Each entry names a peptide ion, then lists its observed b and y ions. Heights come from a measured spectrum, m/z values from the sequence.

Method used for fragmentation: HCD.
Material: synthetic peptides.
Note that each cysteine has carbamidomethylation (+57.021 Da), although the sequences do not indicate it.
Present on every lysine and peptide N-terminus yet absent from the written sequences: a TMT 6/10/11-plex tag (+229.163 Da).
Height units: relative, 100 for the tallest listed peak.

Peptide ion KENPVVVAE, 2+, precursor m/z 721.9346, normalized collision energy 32
148.060 3 y1
219.098 5 y2
318.166 1 y3
464.287 21 b4++
513.821 88 b5++
563.355 100 b6++
587.428 1 b1
612.889 42 b7++
648.408 11 b8++
830.514 4 b3
1026.635 4 b5
1125.703 4 b6

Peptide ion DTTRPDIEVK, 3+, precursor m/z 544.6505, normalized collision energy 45
345.197 54 b1
352.200 22 b4++
376.276 94 y1
400.727 5 b5++
446.245 25 b2
458.240 100 b6++
465.279 4 y6++
475.344 53 y2
547.292 16 b3
579.304 19 b8++
604.387 35 y3
644.377 20 y9++
717.471 32 y4
832.498 10 y5
929.551 19 y6
1157.600 5 b8

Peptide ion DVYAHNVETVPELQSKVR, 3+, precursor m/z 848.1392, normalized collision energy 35
175.119 12 y1
274.187 2 y2
345.197 22 b1
359.742 1 y4++
408.216 48 b5++
444.266 15 b2
465.238 100 b6++
480.314 8 y6++
514.772 25 b7++
579.293 23 b8++
593.361 26 y8++
607.329 27 b3
629.817 7 b9++
631.445 2 y3
642.896 4 y9++
678.366 59 b4
693.419 3 y10++
718.477 3 y4
757.941 1 y11++
807.475 1 y12++
815.425 13 b5
846.536 4 y5
864.496 2 y13++
929.468 5 b6
933.026 3 y14++
959.620 6 y6
1088.662 3 y7
1099.610 1 y17++
1157.579 4 b8
1185.715 52 y8
1284.784 5 y9
1385.831 7 y10
1514.874 6 y11
1613.942 3 y12
1727.985 2 y13

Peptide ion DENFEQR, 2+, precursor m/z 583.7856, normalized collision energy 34
175.119 34 y1
303.178 100 y2
345.197 18 b1
432.220 2 y3
474.240 13 b2
579.289 3 y4
588.283 20 b3
693.331 7 y5
735.351 18 b4
822.374 10 y6
864.394 43 b5
992.452 9 b6

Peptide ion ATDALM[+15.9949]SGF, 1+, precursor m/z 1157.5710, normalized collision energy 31
301.207 15 b1
402.255 12 b2
457.175 1 y4
517.282 100 b3
588.319 78 b4
701.403 95 b5
848.439 19 b6
935.471 9 b7
992.492 7 b8

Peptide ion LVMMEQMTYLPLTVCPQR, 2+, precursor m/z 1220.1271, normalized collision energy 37
175.119 20 y1
343.254 100 b1
400.230 22 y3
442.323 83 b2
560.261 11 y4
573.363 76 b3
704.404 34 b4
760.377 11 y6
833.446 30 b5
961.505 31 b6
970.514 48 y8
1083.598 9 y9
1092.545 11 b7
1193.593 18 b8
1246.661 8 y10
1347.709 12 y11
1469.740 9 b10

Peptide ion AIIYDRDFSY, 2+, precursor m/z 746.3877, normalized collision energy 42
182.081 20 y1
269.113 14 y2
301.207 86 b1
414.291 100 b2
481.287 6 b6++
527.375 91 b3
538.801 14 b7++
655.851 3 b9++
687.310 53 y5
690.439 25 b4
802.337 13 y6
805.466 42 b5
965.400 11 y7
1078.484 12 y8
1191.568 8 y9